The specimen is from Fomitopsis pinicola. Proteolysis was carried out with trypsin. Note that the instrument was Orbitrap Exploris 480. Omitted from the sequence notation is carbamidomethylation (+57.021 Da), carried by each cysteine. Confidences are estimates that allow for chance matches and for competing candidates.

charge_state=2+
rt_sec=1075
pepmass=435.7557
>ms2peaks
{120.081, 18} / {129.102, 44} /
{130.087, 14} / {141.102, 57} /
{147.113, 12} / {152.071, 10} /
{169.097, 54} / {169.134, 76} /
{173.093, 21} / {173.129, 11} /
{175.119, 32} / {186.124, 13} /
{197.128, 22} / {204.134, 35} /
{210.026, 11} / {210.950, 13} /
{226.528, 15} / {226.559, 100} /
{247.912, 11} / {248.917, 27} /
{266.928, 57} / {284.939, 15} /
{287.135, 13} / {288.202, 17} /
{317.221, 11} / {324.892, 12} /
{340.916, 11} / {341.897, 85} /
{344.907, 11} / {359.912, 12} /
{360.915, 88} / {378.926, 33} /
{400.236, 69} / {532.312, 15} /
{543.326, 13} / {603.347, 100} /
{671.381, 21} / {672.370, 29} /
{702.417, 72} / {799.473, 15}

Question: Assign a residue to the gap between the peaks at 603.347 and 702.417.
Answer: The residue matching the gap of 99.070 is valine (V), residue mass 99.068.

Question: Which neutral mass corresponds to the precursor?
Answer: Evaluating 2 × (m/z − 1.00728) gives 869.497 Da.

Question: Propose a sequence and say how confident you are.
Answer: APVANTLGK
Confidence: 0.99

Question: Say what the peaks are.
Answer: 129.102 = y(1)-18, 130.087 = y(1)-17, 141.102 = a(2), 147.113 = y(1), 169.097 = b(2), 186.124 = y(2)-18, 204.134 = y(2), 287.135 = internal-ANT, 317.221 = y(3), 400.236 = y(8)^2, 532.312 = y(5), 603.347 = y(6), 702.417 = y(7), 799.473 = y(8)